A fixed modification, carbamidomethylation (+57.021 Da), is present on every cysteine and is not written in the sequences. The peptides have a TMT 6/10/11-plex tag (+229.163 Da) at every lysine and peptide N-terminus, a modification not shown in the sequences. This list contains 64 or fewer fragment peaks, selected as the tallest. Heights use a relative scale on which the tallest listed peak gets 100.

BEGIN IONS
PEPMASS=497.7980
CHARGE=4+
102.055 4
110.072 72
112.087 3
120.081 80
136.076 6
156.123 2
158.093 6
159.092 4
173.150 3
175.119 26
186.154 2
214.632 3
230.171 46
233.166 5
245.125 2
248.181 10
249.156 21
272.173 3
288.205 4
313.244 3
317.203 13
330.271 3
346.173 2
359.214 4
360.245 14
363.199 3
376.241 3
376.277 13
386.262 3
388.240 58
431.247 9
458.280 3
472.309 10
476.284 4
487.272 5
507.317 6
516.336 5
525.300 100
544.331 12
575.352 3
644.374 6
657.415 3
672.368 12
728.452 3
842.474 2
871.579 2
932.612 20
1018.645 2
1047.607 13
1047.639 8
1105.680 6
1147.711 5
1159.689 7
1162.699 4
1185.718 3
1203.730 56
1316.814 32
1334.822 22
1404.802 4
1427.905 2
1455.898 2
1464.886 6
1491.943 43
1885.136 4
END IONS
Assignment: SAHFLGVDKVITSR, 0.99
Calculated monoisotopic mass: 1987.1620 Da | Precursor mass error: +0.4 ppm | Share of listed intensity explained: 68% | Backbone bonds with an ion: 12 of 13 | Protein match: rRNA methyltransferase 1, mitochondrial (MRM1, Q6IN84) | Precursor neutral mass: 1987.163 Da | Order not fixed by the main ion series: T12-S13
Marked peaks:
- immonium H, 110.072
- immonium R-NH3, 112.087
- immonium F, 120.081
- y1-NH3, 158.093
- y1, 175.119
- tag ion, 230.171
- y2-NH3, 245.125
- b1, 317.203
- y3-NH3, 346.173
- a2, 360.245
- y3, 363.199
- b2, 388.240
- y4, 476.284
- b3, 525.300
- y5, 575.352
- a4, 644.374
- b4, 672.368
- b6, 842.474
- y6, 932.612
- y7, 1047.639
- y9-H2O, 1185.718
- y9, 1203.730
- y10, 1316.814

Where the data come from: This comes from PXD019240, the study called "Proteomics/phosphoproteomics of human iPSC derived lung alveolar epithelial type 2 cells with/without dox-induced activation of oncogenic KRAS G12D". Derived from Homo sapiens. Experimental condition: strain: iPSC line with NKX2-1 GFP and SFTPC tdTomato reporters; material: iPSC-derived alveolar epithelial type 2 cells; genotype: doxycycline-inducible KRAS G12D in AAVS1; extract: whole proteome; tmt mix: doxycycline vs vehicle. Digestion protease: trypsin. The experiment used Q Exactive HF-X as its mass spectrometer. Note that fragments of known charge are reported as if singly charged.